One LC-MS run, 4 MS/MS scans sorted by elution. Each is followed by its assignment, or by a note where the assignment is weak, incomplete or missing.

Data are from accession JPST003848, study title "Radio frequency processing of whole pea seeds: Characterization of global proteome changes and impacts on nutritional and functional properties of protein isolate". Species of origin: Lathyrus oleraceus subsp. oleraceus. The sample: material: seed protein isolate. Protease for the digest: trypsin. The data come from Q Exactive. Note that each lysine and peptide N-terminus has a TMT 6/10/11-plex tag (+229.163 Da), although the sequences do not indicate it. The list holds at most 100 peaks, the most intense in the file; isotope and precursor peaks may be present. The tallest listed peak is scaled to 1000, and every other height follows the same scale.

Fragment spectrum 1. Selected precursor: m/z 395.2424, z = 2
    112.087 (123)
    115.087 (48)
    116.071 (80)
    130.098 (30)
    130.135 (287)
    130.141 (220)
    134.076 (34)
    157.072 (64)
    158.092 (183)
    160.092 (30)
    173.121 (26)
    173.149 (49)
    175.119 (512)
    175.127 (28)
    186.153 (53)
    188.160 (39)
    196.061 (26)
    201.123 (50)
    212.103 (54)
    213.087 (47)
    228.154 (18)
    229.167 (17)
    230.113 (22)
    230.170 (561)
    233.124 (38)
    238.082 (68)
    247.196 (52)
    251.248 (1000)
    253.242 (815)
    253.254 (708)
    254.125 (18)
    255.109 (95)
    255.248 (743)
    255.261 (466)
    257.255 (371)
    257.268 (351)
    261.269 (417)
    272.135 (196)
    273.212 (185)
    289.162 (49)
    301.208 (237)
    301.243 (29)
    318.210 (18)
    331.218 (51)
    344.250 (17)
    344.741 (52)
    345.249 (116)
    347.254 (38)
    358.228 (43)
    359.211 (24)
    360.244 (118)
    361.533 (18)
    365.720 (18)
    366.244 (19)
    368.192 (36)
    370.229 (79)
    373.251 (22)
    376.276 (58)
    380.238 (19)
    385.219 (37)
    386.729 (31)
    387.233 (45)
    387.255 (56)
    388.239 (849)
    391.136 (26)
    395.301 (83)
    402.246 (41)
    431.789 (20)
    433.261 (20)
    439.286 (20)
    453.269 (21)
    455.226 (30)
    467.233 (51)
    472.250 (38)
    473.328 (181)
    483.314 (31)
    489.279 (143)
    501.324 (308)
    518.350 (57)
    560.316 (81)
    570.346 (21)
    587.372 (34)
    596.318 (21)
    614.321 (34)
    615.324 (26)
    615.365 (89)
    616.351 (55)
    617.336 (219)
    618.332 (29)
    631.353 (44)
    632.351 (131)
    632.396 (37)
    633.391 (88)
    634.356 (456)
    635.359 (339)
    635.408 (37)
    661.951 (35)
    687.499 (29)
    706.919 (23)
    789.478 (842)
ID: no reliable match
Neutral mass: 788.470 Da

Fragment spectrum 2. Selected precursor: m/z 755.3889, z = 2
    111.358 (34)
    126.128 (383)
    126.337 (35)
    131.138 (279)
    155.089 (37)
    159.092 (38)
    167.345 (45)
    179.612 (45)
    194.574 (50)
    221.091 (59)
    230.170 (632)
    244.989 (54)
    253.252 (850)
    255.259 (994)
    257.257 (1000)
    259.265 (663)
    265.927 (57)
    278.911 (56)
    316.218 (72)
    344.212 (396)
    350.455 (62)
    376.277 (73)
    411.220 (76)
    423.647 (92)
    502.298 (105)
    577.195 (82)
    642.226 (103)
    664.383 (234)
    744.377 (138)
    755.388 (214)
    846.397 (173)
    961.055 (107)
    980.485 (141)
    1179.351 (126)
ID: NWNSDSNSK
Estimated confidence: fair
Other candidates: -
Neutral mass: 1508.763 Da
Peak assignments:
376.277,y1 +K
664.383,y4 +SNS
980.485,y7 +NSD
344.212,b1 +N
846.397,b5
316.218,a1
502.298,a2
755.388,p^2
159.092,imm(W)
230.170,cleaved tag
126.128,reporter
131.138,reporter

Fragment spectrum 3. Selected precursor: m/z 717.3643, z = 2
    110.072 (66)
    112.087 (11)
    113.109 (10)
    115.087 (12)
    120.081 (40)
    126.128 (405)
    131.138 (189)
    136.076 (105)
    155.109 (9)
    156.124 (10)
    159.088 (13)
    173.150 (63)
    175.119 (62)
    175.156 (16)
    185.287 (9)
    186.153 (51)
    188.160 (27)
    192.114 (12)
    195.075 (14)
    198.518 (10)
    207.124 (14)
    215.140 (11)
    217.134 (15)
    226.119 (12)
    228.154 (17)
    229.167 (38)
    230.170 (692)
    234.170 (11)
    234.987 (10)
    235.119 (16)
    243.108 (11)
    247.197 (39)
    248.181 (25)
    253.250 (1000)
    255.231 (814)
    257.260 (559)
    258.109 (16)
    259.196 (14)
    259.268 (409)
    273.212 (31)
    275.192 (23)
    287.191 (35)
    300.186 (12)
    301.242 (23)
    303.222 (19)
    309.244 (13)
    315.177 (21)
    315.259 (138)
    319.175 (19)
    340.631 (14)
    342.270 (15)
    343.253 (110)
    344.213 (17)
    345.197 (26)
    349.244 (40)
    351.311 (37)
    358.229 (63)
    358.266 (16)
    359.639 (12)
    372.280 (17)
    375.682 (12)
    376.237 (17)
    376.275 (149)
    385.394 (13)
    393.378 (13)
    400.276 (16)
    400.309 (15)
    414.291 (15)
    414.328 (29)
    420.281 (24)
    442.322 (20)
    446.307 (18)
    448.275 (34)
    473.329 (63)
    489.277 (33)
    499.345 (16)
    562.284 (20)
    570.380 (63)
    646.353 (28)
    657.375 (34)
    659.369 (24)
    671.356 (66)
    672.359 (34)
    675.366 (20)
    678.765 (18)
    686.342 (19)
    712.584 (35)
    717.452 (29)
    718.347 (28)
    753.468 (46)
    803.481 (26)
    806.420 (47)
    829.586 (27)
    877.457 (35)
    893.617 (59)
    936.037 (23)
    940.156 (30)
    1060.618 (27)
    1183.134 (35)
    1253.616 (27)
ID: unknown
Neutral mass: 1432.714 Da

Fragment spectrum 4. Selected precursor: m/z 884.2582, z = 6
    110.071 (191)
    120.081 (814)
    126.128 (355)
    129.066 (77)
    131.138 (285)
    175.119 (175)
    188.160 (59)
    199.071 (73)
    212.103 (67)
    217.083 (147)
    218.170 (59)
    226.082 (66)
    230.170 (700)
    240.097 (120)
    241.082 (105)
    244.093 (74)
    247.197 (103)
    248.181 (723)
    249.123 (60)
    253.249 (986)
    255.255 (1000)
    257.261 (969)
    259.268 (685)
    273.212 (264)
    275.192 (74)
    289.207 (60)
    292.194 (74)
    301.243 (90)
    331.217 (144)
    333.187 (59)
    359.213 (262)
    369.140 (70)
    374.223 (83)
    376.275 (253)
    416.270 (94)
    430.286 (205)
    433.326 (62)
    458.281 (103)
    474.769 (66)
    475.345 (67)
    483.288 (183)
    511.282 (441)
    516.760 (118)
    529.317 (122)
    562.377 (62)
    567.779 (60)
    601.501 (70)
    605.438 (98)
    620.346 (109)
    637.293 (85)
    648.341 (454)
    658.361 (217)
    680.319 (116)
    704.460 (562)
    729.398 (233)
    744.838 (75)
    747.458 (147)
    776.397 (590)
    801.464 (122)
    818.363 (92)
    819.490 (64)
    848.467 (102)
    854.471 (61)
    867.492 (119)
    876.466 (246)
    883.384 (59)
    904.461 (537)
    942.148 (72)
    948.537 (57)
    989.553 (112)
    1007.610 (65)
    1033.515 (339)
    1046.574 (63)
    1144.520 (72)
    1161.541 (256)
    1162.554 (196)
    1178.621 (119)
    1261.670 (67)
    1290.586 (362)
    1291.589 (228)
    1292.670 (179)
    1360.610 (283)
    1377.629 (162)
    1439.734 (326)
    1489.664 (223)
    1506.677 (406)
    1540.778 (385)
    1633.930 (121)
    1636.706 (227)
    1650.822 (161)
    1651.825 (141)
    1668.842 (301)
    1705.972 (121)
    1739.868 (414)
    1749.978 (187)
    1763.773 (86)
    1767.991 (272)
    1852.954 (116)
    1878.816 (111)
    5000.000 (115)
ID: none found
Neutral mass: 5299.506 Da